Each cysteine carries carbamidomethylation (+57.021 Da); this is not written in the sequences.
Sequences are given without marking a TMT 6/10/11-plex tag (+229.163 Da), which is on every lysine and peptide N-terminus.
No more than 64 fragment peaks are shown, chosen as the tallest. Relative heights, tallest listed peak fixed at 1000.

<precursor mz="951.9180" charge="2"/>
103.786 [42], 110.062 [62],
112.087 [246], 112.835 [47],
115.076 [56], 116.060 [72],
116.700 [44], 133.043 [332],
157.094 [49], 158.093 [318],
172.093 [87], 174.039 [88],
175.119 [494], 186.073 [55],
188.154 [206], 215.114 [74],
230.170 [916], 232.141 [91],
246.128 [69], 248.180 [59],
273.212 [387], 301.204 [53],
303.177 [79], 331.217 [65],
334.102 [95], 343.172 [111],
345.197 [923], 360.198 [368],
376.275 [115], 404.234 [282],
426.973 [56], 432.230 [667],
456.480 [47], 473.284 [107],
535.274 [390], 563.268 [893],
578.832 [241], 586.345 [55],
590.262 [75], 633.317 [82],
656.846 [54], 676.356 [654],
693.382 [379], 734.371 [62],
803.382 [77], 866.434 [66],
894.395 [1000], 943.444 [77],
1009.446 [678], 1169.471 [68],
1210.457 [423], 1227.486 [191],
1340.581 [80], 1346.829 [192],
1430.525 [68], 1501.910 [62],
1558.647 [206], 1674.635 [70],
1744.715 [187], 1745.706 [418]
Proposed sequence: DSMIW[+31.9898]DCTCIGAGR (fairly high, 90%)
Modified residues: dioxidation on W5 | Formula: C74[13C]4H124N21[15N]O27S3 | Monoisotopic mass: 1901.8273 Da | Backbone bonds with an ion: 12 of 13 | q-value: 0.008 | Protein: Fibronectin (FN1, P02751) | Protein positions: 117-130 | Protein's organism: Homo sapiens | Residues the ladder does not order: W5-D6
Ion assignments:
112.09  imm. R-NH3
133.04  imm. C(cam)
158.09  y1-NH3+
175.12  y1+
215.11  y2-NH3+
230.17  whole tag
232.14  y2+
303.18  y3+
334.10  internal W[+31.9898]D
343.17  y4-NH3+
345.20  b1+
360.20  y4+
404.23  a2+
432.23  b2+
473.28  y5+
535.27  a3+
563.27  b3+
633.32  y6+
676.36  b4+
734.37  y7+
894.40  y8+
1009.45  b6+
1169.47  b7+
1210.46  y10-NH3+
1227.49  y10+
1340.58  y11+
1558.65  y13+

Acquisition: Biological source: Homo sapiens. Sample details: material: secretome (cell culture supernatant). The proteins had been digested by trypsin. Instrument = Q Exactive.